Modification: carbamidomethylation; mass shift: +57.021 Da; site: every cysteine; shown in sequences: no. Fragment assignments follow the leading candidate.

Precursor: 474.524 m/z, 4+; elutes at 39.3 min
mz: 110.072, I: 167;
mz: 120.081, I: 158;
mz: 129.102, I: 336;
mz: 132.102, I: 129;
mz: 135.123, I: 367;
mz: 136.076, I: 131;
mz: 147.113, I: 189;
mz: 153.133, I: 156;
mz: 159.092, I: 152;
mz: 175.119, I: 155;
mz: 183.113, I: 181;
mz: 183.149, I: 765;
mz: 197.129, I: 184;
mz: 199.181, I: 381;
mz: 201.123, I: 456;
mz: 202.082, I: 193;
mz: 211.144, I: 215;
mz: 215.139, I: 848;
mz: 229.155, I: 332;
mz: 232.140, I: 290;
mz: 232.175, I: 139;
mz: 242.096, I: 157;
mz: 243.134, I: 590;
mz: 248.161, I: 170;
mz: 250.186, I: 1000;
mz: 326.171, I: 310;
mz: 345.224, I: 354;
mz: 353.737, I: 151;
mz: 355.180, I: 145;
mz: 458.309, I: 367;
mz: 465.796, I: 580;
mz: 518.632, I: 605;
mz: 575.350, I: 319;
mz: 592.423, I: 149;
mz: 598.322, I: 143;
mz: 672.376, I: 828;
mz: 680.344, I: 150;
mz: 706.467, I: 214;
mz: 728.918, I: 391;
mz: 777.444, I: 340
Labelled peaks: 147.113 is y1; 248.161 is y2; 672.376 is y12 2+; 728.918 is y13 2+; 777.444 is y14 2+; 518.632 is y14 3+; 243.134 is b2; 129.102 is y1-H2O; 215.139 is a2; 326.171 is internal-EVP; 159.092 is immonium W
First choice: IEVPISGRPKPSISWTK (0.90)
Elemental formula: C87H143N23O24
Monoisotopic mass: 1894.0676 Da
Share of listed intensity explained: 37%
Backbone bonds with an ion: 6 of 16
Stretches of unproven order: I1-E2, S6-W15

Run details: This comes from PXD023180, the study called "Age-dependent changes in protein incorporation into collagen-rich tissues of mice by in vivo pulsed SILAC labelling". Sampled organism(s): Mus musculus. The sample: treatment: pulsed SILAC heavy lysine diet. Proteins were subjected to digestion with trypsin. Ions fragmented via HCD.